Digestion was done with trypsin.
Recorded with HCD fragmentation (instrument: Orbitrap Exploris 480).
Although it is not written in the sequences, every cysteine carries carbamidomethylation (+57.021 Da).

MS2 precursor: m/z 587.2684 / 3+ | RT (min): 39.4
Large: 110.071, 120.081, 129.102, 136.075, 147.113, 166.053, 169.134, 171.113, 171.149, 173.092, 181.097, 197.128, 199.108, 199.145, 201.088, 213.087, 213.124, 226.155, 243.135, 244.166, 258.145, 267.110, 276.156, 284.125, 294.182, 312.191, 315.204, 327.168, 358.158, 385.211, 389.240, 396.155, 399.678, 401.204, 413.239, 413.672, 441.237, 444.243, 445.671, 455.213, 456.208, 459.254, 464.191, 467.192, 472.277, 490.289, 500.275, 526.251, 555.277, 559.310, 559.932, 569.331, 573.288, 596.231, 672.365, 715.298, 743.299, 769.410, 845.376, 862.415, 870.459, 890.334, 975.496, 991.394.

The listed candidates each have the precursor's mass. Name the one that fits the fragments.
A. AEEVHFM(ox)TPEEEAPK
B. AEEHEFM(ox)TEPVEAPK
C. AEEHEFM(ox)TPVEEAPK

Option C. b and y ions matched: 6 for A, 14 for B and 16 for C.

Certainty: very strong, 99%
Explained peaks:
147.113	y1 +K
244.166	y2 +P
315.204	y3 +A
444.243	y4 +E
573.288	y5 +E
672.365	y6 +V
769.410	y7 +P
385.211	y7 2+
870.459	y8 +T
201.088	b2 +AE
467.192	b4 +EH
596.231	b5 +E
743.299	b6 +F
890.334	b7 +M(ox)
445.671	b7 2+
991.394	b8 +T
129.102	y1-H2O
226.155	y2-H2O
555.277	y5-H2O
173.092	a2
396.155	internal EEH
455.213	internal PVEE
526.251	internal PVEEA
110.071	Imm-H
120.081	Imm-F